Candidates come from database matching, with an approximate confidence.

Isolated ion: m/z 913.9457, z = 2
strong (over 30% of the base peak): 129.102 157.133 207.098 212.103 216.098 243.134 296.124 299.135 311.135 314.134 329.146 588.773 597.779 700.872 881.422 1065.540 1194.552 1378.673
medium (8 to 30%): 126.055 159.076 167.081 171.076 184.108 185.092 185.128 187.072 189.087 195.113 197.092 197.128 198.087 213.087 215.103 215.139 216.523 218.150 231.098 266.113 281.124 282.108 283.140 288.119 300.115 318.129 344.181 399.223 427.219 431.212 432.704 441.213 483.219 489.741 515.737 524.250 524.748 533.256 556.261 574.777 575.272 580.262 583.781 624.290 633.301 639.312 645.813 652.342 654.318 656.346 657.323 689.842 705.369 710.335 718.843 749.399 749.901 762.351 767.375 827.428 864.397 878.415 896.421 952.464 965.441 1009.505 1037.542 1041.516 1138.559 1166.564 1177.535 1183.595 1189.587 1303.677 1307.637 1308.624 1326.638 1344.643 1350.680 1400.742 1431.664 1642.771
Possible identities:
1. IAPNSPSRQNPSEIETS, 85%
PTMs: none
Molecular formula: C75H123N23O30
Theoretical neutral mass: 1825.8806 Da
Precursor mass error: -2.1 ppm
Intensity explained: 17%
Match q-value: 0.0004
Peptide ends: one end was not made by the enzyme
Order not fixed by the main ion series: I1-A2, P3-N4, S7-N10, P11-E13, I14-E15, T16-S17
Peak assignments:
- b10, 1065.54
- y2, 207.10
- b13, 1378.67
- a2, 157.13
- y12, 1344.64
- b2, 185.13
- y2-18, 189.09
- a10, 1037.54
- y3-18, 318.13
- a13, 1350.68
- y12-18, 1326.64
- y4-18, 431.21
- y7, 762.35
- y11^2, 624.29
- y15, 1642.77
- y13, 1431.66
- b13^2, 689.84

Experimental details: The sample: organism: Alternaria alternata; material: resting conidia. Protease used: trypsin. The peptides were measured on Q Exactive.